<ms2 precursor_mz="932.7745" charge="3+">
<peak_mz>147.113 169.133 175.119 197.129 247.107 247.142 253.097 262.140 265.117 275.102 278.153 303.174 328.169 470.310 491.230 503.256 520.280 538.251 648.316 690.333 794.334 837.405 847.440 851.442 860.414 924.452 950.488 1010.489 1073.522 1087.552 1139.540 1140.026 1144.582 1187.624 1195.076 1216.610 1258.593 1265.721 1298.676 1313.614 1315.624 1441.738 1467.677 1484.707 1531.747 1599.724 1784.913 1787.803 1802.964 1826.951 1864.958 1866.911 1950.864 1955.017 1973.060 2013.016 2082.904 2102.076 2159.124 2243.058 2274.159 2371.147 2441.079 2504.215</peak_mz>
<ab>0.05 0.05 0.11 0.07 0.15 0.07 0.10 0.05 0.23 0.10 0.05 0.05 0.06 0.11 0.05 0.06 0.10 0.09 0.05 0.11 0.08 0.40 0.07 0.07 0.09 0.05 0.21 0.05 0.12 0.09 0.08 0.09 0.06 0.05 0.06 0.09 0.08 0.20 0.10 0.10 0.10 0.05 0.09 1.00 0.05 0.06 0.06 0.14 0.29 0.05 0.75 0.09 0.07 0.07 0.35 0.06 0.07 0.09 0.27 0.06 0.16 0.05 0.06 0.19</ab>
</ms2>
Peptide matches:
* EYDDN(+0.98)GEGITLFRPSHLANKFEDK (good, 95%)
Formula: C123H182N32O43
Precursor mass error: -0.8 ppm
Share of listed intensity explained: 28%
Cleavages seen: 12 of 23
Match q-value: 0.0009
Order taken from the database: E1-Y2, G8-I9, T10-F12, R13-L17, A18-K20, F21-E22
Identified fragments: 147.11: y1 | 262.14: y2 | 265.12: a2 | 275.10: b2-18 | 538.25: y4 | 851.44: y7 | 1195.08: y21^2 | 1441.74: y12 | 1784.91: y15-18 | 1802.96: y15 | 1955.02: y17-18 | 1973.06: y17 | 2102.08: y18 | 2159.12: y19 | 2274.16: y20 | 2371.15: y21-18 | 2504.22: y22

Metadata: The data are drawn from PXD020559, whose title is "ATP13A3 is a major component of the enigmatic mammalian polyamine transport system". The sample comes from Cricetulus griseus. Recorded for this sample: strain: CHO cells; material: cells; extract: membrane fraction. Cleaved with trypsin. Measured on Q Exactive HF. These are deconvoluted peaks, so an ion of higher charge, the precursor included, can appear at its 1+ m/z.